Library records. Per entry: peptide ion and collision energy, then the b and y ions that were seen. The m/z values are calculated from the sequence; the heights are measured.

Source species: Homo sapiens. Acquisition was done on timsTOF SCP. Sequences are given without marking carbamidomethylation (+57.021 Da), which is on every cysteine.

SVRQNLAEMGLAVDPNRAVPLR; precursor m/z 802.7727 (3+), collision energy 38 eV
288.203=581 "y2"
461.783=1000 "y8++"
769.432=322 "b7"
825.505=768 "y7"
898.474=107 "b8"
911.504=500 "y17++"
1029.515=598 "b9"
1032.555=554 "y19++"
1060.057=80 "b20++"
1508.837=80 "y14"

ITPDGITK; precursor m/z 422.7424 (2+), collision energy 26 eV
248.160=223 "y2"
418.266=293 "y4"
427.219=104 "b4"
484.240=771 "b5"
533.293=318 "y5"
630.346=1000 "y6"
731.393=116 "y7"

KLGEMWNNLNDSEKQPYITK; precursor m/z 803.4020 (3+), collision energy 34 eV
248.160=1000 "y2"
361.245=270 "y3"
428.250=431 "b4"
503.782=52 "y8++"
621.361=396 "y5"
894.423=494 "b15++"
942.949=322 "b16++"
1055.499=419 "y17++"
1084.010=558 "y18++"

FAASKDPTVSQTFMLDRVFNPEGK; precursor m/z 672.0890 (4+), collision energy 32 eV
219.113=722 "b2"
430.230=621 "y4"
531.272=296 "y9++"
544.273=450 "y5"
587.814=899 "y10++"
620.304=302 "b6"
653.335=1000 "y11++"
691.341=503 "y6"
726.869=53 "y12++"
777.393=509 "y13++"
790.409=225 "y7"
818.404=497 "b8"
884.938=728 "y15++"
917.473=580 "b9"
934.472=556 "y16++"
1004.505=254 "b10"
1033.522=740 "y18++"
1198.599=515 "y21++"
1511.720=53 "b14"

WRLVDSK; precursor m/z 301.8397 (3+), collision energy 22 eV
343.188=701 "b2"
349.172=1000 "y3"
359.216=695 "y6++"
448.240=442 "y4"
456.272=831 "b3"
670.367=442 "b5"

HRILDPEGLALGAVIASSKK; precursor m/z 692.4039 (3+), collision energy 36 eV
318.185=409 "b5++"
366.734=322 "y7++"
402.253=235 "y8++"
431.233=417 "b7++"
449.272=286 "y4"
459.743=1000 "b8++"
487.306=344 "y10++"
516.285=555 "b9++"
520.309=190 "y5"
520.335=246 "b4"
522.824=518 "y11++"
551.804=810 "b10++"
579.366=179 "y12++"
607.877=395 "y13++"
608.346=344 "b11++"
633.393=207 "y6"
635.362=445 "b5"
636.857=353 "b12++"
672.375=336 "b13++"
720.925=305 "y15++"
721.909=233 "b14++"
732.461=244 "y7"
778.451=188 "b15++"
803.499=219 "y8"
813.970=274 "b16++"
860.520=507 "y9"
861.458=171 "b7"
918.479=140 "b8"
973.604=210 "y10"
1031.563=241 "b9"
1044.641=165 "y11"
1102.600=199 "b10"
1214.747=204 "y13"